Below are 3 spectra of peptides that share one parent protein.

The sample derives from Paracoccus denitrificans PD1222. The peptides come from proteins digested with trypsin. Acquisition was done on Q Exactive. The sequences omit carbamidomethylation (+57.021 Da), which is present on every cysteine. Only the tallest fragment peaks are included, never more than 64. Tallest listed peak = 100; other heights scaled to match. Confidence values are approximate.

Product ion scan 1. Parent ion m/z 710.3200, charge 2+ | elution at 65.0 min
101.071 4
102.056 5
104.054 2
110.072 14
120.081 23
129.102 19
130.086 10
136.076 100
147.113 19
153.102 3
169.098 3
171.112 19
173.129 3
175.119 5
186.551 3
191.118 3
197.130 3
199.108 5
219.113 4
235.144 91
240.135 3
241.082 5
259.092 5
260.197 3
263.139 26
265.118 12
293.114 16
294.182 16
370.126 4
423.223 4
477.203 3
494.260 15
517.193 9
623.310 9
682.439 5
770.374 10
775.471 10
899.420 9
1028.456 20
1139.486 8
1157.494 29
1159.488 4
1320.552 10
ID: VYEEEFEAEFK
ID confidence: high
Fragment assignments: immonium E (102.056), immonium F (120.081), y1-H2O (129.102), y1-NH3 (130.086), immonium Y (136.076), y1 (147.113), a2 (235.144), int(EE-H2O) (241.082), int(EE) (259.092), b2 (263.139), int(YE-CO) (265.118), int(YE) (293.114), y2 (294.182), y3 (423.223), y4 (494.260), y5 (623.310), y6 (770.374), y7 (899.420), y8 (1028.456), y9-H2O (1139.486), y9 (1157.494), y10 (1320.552)

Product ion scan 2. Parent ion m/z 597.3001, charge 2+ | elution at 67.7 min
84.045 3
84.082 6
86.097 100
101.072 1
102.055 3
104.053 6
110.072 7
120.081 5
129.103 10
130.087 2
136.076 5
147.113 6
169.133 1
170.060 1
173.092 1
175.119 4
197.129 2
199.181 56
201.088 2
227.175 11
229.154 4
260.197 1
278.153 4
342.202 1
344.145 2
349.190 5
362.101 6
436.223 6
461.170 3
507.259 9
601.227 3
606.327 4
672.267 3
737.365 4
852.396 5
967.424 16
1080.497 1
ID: LIDDMVASAMK
ID confidence: high
Fragment assignments: immonium K-NH3 (84.082), immonium L/I (86.097), immonium M (104.053), y1-H2O (129.103), y1-NH3 (130.087), y1 (147.113), a2 (199.181), b2 (227.175), y2 (278.153), b3 (342.202), int(IDD) (344.145), y3 (349.190), int(DDM) (362.101), y4 (436.223), int(DDMV) (461.170), y5 (507.259), y6 (606.327), y7 (737.365), y8 (852.396), y9 (967.424), y10 (1080.497)

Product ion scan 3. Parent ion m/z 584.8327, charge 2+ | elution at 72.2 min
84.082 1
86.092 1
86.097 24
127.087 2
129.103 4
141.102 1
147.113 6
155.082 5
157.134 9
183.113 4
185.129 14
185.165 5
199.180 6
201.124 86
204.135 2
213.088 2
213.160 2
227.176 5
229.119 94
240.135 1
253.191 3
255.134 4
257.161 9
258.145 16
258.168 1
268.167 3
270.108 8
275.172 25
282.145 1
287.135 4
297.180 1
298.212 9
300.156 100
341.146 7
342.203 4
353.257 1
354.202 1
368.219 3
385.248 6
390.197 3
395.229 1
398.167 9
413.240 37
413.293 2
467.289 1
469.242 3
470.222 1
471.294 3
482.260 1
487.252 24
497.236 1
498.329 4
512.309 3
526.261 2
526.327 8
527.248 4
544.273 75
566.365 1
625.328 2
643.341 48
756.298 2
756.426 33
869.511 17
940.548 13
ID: DLALLVGPDQK
ID confidence: high
Fragment assignments: immonium K-NH3 (84.082), immonium L/I (86.097), int(GP-CO) (127.087), y1-H2O (129.103), y1 (147.113), int(GP) (155.082), int(LA-CO) (157.134), int(LA) (185.129), int(LV-CO) (185.165), int(LL-CO) (199.180), a2 (201.124), int(PD) (213.088), int(LV) (213.160), int(LL) (227.176), b2 (229.119), y2-H2O (257.161), y2-NH3 (258.145), int(GPD) (270.108), y2 (275.172), b3-H2O (282.145), int(LAL) (298.212), b3 (300.156), int(PDQ) (341.146), a4 (385.248), y3 (390.197), b4-H2O (395.229), int(GPDQ) (398.167), b4 (413.240), y4-H2O (469.242), y4-NH3 (470.222), y4 (487.252), a5 (498.329), y5-H2O (526.261), b5 (526.327), y5-NH3 (527.248), y5 (544.273), y6-H2O (625.328), y6 (643.341), y7 (756.426), y8 (869.511), y9 (940.548)

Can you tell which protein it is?
Isocitrate dehydrogenase [NADP] (Pden_2961, A1B6A1).

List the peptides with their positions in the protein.
VYEEEFEAEFK (228-238), LIDDMVASAMK (248-258), DLALLVGPDQK (373-383).

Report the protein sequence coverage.
Coverage 8% (33/404 residues).